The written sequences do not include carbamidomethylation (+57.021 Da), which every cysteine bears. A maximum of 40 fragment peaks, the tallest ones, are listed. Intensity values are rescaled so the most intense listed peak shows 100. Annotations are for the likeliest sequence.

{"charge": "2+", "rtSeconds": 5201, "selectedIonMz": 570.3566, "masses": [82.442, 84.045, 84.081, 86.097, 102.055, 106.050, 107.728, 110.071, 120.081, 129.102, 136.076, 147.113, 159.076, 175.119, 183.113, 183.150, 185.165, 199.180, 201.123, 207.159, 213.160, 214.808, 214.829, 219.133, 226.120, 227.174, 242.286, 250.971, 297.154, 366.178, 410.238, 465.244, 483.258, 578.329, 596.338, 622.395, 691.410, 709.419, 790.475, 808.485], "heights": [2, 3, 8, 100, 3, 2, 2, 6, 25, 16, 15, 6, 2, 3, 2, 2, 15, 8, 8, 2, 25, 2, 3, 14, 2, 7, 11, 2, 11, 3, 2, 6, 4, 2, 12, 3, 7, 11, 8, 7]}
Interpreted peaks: y1 106.050, y2 219.133, b2 213.160, b7 622.395, b8 709.419, b9 808.485, y2-H2O 201.123, b8-H2O 691.410, b9-H2O 790.475, a2 185.165, int AS 159.076, int IL-CO 199.180, int PGA 226.120, int IL 227.174, int PGAA 297.154, int PGAASV 483.258, imm L/I 86.097
Call: LVLPGAASVILS (0.99)
Intensity explained: 63%; Taxon: Nasonia vitripennis; Measured neutral mass: 1138.699 Da; Order not fixed by the main ion series: L1-V2, L3-A7

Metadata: The sample was obtained from Nasonia vitripennis. The protease used was trypsin. Instrument of acquisition: Q Exactive HF.